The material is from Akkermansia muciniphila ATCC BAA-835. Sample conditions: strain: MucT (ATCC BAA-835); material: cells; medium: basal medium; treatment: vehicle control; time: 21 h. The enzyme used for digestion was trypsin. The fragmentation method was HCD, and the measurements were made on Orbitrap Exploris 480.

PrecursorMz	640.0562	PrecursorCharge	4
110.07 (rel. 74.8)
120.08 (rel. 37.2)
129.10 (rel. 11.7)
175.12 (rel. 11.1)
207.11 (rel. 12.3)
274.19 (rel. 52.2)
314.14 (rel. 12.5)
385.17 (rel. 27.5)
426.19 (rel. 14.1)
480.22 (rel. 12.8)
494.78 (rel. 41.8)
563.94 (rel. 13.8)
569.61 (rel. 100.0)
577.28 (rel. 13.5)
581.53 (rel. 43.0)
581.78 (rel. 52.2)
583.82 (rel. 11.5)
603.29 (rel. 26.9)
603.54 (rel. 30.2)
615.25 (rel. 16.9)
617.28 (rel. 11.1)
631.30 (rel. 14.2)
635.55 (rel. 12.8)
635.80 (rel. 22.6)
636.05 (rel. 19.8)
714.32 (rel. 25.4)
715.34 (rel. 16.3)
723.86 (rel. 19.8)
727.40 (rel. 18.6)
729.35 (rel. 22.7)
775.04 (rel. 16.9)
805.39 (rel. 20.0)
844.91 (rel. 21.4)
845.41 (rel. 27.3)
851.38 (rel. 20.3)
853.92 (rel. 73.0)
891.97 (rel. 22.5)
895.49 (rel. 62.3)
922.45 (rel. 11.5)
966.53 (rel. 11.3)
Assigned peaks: 175.12 is y1 +R, 274.19 is y2 +V, 494.78 is y7++, 723.86 is y11++, 805.39 is y12++ +Y, 853.92 is y13++ +P, 569.61 is y13+++, 922.45 is y14++ +H, 729.35 is y17+++ +NEV, 775.04 is y18+++ +H, 581.53 is y18++++, 603.29 is y19++++ +S, 615.25 is b5, 714.32 is b6 +V, 851.38 is b7 +H, 426.19 is b7++, 715.34 is y11-NH3++, 844.91 is y13-H2O++, 845.41 is y13-NH3++, 207.11 is a2, 635.55 is p-H2O++++, 635.80 is p-NH3++++, 480.22 is int HNEV, 110.07 is imm H, 120.08 is imm F, 581.78 is y18++++ iso1, 603.54 is y19++++ iso1, 636.05 is p-NH3++++ iso1
Peptide: FSHNEVHPYDEVDWTRRDVR
How sure: secure, 99%
Modified residues: none; Molecular formula: C112H161N35O35; Theoretical neutral mass: 2556.1894 Da; Mass error: +2.4 ppm; Share of listed intensity explained: 79%; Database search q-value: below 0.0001; Protein match: Vitamin B12-dependent ribonucleotide reductase (Amuc_1970, B2UNR7); Neutral mass: 2556.196 Da; Order taken from the database: N4-E5, D10-D13, W14-D18